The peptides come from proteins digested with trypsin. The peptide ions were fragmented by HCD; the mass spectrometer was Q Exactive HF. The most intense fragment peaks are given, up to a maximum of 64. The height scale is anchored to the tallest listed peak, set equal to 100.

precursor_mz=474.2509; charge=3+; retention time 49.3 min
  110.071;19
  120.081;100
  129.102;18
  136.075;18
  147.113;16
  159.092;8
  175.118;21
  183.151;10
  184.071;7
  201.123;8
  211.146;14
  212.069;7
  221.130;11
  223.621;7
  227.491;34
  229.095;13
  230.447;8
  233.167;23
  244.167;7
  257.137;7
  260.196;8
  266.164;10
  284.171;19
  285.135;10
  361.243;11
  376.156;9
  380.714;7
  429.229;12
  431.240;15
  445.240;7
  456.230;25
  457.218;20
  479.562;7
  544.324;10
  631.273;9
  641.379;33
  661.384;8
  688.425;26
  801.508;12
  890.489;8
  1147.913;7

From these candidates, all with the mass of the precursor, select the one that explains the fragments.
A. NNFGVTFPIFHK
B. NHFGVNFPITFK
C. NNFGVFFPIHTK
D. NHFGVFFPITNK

It is A, NNFGVTFPIFHK.

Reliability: 99%
Labelled peaks:
y1 +K 147.113
y2 +H 284.171
y3 +F 431.240
y4 +I 544.324
y5 +P 641.379
b2 +NN 229.095
b3 +F 376.156
y1-H2O 129.102
y2-H2O 266.164
b2-NH3 212.069
imm(H) 110.071
imm(F) 120.081